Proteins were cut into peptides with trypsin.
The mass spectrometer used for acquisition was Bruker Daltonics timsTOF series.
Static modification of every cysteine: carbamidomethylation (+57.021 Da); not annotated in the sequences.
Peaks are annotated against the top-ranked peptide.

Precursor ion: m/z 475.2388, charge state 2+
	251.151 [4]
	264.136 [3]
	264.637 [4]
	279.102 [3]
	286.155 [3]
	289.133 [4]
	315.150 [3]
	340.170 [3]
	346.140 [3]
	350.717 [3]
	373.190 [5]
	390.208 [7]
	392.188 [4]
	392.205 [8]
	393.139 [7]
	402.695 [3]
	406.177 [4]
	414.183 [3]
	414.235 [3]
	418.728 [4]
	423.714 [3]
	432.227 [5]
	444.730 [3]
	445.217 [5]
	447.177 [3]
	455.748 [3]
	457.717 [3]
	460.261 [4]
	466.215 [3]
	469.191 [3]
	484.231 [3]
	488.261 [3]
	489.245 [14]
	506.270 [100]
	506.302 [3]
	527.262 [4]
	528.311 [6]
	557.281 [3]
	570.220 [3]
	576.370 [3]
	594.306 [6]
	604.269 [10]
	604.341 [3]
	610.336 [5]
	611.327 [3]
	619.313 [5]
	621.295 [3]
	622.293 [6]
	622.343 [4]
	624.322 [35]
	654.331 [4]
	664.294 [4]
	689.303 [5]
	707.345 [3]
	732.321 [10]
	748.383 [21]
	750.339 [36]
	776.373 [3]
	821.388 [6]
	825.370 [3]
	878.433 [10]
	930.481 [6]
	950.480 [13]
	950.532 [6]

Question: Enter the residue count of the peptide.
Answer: Length: 8 residues.

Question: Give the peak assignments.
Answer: 506.270 [y4]; 621.295 [y5]; 750.339 [y6]; 878.433 [y7]; 392.188 [y3-NH3]; 488.261 [y4-H2O]; 489.245 [y4-NH3]; 604.269 [y5-NH3]; 732.321 [y6-H2O]

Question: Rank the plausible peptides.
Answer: AKEDPSFR 98%

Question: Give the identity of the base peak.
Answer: Peak m/z 506.270 -> y4: the last 4 residues (PSFR), charge 1+.

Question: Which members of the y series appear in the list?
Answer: y4, y5, y6 and y7.